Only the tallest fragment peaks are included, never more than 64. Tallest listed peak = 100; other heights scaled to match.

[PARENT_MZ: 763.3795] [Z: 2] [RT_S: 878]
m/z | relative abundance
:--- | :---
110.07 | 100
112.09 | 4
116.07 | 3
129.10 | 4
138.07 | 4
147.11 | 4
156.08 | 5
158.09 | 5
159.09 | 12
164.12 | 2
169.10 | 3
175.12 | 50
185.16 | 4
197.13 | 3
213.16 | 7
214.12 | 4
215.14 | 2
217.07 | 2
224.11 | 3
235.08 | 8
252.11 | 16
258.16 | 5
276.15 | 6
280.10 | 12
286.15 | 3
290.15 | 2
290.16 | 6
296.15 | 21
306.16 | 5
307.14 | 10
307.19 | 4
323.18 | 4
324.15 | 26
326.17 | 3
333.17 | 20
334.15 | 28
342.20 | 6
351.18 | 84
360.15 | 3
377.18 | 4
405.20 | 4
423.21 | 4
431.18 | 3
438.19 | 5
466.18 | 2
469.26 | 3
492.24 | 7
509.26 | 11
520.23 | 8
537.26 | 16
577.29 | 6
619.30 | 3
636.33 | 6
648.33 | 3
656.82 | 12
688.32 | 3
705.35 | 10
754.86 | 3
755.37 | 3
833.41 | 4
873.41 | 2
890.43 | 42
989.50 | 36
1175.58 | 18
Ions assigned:
y1	175.12
y2	290.15
y3	377.18
y5	577.29
y6	648.33
y7	705.35
y8	833.41
y9	890.43
y10	989.50
y11	1175.58
y12^2	656.82
b2	214.12
b3	351.18
b4	537.26
b5	636.33
y1-NH3	158.09
y3-NH3	360.15
y9-NH3	873.41
b3-H2O	333.17
b3-NH3	334.15
b4-NH3	520.23
b5-NH3	619.30
a3	323.18
a4	509.26
parent-NH3^2	754.86
int(NH-CO)	224.11
int(NH)	252.11
int(WV-CO)	258.16
int(WV)	286.15
int(HW-CO)	296.15
int(HW)	324.15
int(HWV)	423.21
int(NHW)	438.19
immonium H	110.07
immonium R-NH3	112.09
immonium W	159.09
parent-NH3^2 M+1	755.37
What it could be:
* VNHWVGQGASLSDR (prob. 0.99)
Chemical formula: C65H100N22O21 | Error: +0.7 ppm | Intensity explained: 83% | Backbone bonds with an ion: 11 of 13 | Residues the ladder does not order: V1-N2, S10-L11

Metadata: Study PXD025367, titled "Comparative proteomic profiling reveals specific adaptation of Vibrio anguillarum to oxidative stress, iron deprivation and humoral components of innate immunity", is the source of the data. The sample under study is from Vibrio anguillarum. Cultures in LB with 2% salt (LBs20) at 25°C harvested at several OD600 values or grown in M9va with salmon serum; pellet and secretome separated, bead homogenization, TCA precipitation, trypsin digestion, nanoLC-MS/MS on Ultimate 3000 with Q Exactive. The proteins were cleaved with trypsin. Fragmentation was carried out by HCD, with Q Exactive as the instrument.